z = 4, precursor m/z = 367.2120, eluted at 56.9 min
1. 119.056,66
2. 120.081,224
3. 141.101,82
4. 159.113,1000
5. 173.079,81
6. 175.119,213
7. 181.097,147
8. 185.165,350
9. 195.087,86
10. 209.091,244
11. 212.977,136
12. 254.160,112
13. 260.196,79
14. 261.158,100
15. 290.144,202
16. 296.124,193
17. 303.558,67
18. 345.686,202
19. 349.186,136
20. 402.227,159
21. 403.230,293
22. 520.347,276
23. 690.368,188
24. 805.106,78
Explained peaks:
imm(F)	120.081
y1	175.119
b2	254.160
y2	290.144
b6^2+	345.686
b7^2+	402.227
y3	403.230
b6	690.368
Suggested sequence: RPEIGHIFLLDR [99%]
Modified residues: none | Molecular formula: C67H108N20O17 | Theoretical neutral mass: 1464.8201 Da | Explained intensity: 34% | Protein's organism: Bos taurus | Neutral mass: 1464.819 Da | Order not fixed by the main ion series: R1-P2, E3-H6, F8-L9

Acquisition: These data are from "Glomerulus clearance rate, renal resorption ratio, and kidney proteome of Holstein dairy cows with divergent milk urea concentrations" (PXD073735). The sample was sourced from Bos taurus. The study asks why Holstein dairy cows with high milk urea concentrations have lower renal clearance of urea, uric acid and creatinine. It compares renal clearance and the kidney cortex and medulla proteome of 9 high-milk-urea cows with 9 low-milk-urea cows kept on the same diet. Conditions of this sample: strain: German Holstein; material: kidney cortex and medulla; medium: total mixed ration, 15% crude protein. Proteolysis was carried out with trypsin. Acquisition was done on Q Exactive HF.